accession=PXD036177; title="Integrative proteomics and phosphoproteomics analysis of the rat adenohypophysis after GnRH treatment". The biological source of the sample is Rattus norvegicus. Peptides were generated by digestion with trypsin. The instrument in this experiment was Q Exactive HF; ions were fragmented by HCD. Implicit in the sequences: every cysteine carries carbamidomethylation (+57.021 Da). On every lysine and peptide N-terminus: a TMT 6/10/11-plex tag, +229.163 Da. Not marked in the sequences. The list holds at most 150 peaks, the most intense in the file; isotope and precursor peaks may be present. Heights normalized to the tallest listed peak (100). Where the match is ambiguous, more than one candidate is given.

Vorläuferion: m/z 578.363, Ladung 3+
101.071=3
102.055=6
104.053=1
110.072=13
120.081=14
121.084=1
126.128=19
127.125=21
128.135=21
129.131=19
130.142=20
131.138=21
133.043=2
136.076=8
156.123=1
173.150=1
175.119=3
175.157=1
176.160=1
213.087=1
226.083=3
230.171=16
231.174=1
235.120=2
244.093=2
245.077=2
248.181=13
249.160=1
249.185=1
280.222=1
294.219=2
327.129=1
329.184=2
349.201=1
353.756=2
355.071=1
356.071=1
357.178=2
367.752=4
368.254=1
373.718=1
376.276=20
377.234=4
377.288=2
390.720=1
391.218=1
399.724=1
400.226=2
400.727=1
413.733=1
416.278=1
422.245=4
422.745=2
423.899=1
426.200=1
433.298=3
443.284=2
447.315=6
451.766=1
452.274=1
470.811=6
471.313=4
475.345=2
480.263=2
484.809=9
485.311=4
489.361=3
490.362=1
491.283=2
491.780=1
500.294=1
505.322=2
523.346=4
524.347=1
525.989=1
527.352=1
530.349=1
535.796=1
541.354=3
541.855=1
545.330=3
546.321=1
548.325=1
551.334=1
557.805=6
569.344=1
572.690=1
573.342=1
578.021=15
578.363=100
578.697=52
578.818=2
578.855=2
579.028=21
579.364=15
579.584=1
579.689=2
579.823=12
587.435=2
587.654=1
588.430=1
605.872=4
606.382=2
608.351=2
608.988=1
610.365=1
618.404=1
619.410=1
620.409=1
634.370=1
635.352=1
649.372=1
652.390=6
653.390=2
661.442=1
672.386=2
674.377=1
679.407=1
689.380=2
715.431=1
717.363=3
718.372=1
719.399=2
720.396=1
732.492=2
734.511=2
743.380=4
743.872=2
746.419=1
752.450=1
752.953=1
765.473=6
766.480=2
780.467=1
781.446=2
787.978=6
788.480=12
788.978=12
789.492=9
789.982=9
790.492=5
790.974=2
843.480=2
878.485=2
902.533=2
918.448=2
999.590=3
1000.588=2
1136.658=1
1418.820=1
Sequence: KFPHLEFK 0.99
Elemental formula: C76[13C]12H136N15[15N]3O17; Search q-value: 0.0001; From protein: Porphobilinogen deaminase (Hmbs, P19356); Location: 157-164; Measured neutral mass: 1732.067 Da
Assigned peaks:
  376.276 y1
  523.346 y2
  652.390 y3
  765.473 y4
  902.533 y5
  451.766 y5^2
  999.590 y6
  500.294 y6^2
  587.435 b1
  294.219 b1^2
  367.752 b2^2
  416.278 b3^2
  484.809 b4^2
  541.354 b5^2
  605.872 b6^2
  679.407 b7^2
  634.370 y3-H2O
  635.352 y3-NH3
  491.283 y6-H2O^2
  572.690 parent-NH3^3
  578.363 parent^3
  102.055 E immonium
  110.072 H immonium
  120.081 F immonium
  230.171 cleaved tag
  126.128 reporter
  127.125 reporter
  128.135 reporter
  129.131 reporter
  130.142 reporter
  131.138 reporter
  121.084 F immonium 13C
  231.174 cleaved tag 13C
  368.254 b2^2 13C
  485.311 b4^2 13C
  524.347 y2 13C
  541.855 b5^2 13C
  578.697 parent^3 13C
  579.028 parent^3 13C2
  579.364 parent^3 13C3
  653.390 y3 13C
  766.480 y4 13C
  1000.588 y6 13C